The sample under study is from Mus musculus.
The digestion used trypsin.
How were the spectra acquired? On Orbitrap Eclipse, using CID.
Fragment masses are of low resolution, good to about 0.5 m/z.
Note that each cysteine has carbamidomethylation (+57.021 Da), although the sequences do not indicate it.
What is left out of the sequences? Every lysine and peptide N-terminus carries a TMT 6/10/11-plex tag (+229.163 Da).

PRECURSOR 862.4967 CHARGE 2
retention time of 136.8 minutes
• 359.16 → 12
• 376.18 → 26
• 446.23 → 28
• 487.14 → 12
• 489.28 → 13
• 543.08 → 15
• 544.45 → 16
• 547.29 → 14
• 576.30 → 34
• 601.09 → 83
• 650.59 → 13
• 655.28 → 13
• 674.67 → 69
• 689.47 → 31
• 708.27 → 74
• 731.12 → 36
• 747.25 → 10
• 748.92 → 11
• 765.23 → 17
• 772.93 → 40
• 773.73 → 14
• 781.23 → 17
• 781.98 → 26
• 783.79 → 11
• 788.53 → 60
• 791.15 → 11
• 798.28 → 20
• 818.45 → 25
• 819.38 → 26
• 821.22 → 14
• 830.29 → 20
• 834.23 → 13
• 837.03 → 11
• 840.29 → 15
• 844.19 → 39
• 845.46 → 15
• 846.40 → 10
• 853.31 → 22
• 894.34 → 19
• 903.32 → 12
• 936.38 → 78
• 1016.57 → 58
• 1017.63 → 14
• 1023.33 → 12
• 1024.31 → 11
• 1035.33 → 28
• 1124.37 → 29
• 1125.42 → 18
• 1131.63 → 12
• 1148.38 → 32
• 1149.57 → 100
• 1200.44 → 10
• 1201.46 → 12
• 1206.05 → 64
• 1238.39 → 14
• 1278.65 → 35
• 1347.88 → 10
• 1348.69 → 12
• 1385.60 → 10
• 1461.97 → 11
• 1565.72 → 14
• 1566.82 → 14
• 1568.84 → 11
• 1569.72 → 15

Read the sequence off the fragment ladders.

The 2+ precursor at m/z 862.4967 corresponds to a neutral mass of 1722.979 Da.

Beginning at water plus a proton (19.018), read the y ions from the C-terminus:
y1 376.18: +357.16 = K(+229.16)
y2 489.28: +113.10 = L/I
y3 576.30: +87.02 = S
y4 689.47: +113.17 = L/I
y5 788.53: +99.06 = V
y7 1016.57: +228.04 = perhaps D + L/I, or E + V, or M + P, or N + N (order unknown)
y8 1131.63: +115.06 = D
y9 1278.65: +147.02 = F
End of the y ladder to MH+: 445.34 = perhaps D + T, or E + S, after taking off the terminal +229.16 (order unknown)

In the b series, reading runs from the N-terminus and begins at a proton (1.007):
b2 446.23: +445.22 = perhaps D + T, or E + S, after taking off the terminal +229.16 (order unknown)
b4 708.27: +262.04 = perhaps D + F, or D + M(+15.99), or M + M, or V + Y (order unknown)
b5 821.22: +112.95 = L/I
b6 936.38: +115.16 = D
b7 1035.33: +98.95 = V
b8 1148.38: +113.05 = L/I
b10 1348.69: +200.31 = perhaps A + E, or L/I + S, or T + V (order unknown)
Delta (MH+ - H2O - last b): 357.29 = K(+229.16)

So far the sequence reads <445.22>FDLDVLSLK, with masses in place of the unread parts. I and L are not distinguished.

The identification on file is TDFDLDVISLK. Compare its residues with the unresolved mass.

[+229.1629]-TD weighs 445.238, for the gap of 445.22.
The peptide's calculated mass is 1722.981 Da.

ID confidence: 99%
Fragment matches: 936.38 = b6, 708.27 = b4, 788.53 = y5, 1016.57 = y7, 1278.65 = y9, 576.30 = y3, 1148.38 = b8, 689.47 = y4, 446.23 = b2, 1035.33 = b7, 376.18 = y1, 853.31 = parent-H2O 2+, 821.22 = b5, 1017.63 = y7 iso1, 489.28 = y2, 359.16 = y1-NH3, 1131.63 = y8, 1348.69 = b10